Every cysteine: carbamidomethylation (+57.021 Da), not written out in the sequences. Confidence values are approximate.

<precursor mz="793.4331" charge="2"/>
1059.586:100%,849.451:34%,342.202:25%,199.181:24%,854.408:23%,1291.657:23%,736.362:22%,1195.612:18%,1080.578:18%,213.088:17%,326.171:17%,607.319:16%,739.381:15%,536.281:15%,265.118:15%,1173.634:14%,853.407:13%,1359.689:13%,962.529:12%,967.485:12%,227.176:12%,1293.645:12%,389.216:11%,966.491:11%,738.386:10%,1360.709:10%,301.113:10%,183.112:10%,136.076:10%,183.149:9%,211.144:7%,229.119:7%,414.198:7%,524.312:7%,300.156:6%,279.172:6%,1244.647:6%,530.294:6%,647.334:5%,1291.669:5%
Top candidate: ILDANPILEAFGNAK
Match probability: 0.99
Molecular formula: C72H116N18O22
Calculated mass: 1584.8512 Da
Error: +0.3 ppm
Intensity explained: 58%
Bonds covered: 10 of 14
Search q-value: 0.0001
Order taken from the database: G12-K15
Peak assignments:
183.149 → int(PI-CO)
199.181 → a2
211.144 → int(PI)
227.176 → b2
229.119 → int(LD)
300.156 → int(LDA)
301.113 → int(DAN)
342.202 → b3
389.216 → y4
414.198 → int(LDAN)
530.294 → y10++
536.281 → y5
607.319 → y6
736.362 → y7
849.451 → y8
962.529 → y9
1059.586 → y10
1173.634 → y11
1244.647 → y12
1359.689 → y13

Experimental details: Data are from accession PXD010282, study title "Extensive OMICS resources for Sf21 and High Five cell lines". Organisms in this study: Spodoptera frugiperda and Trichoplusia ni. Experimental condition: strain: High Five; material: cells; extract: tryptic peptides, high pH reversed-phase prefractionated; method: MaxQuant Andromeda peak list, HCD FTMS. Proteins were proteolysed with trypsin. The software merged each recognised isotope cluster into one peak at charge 1.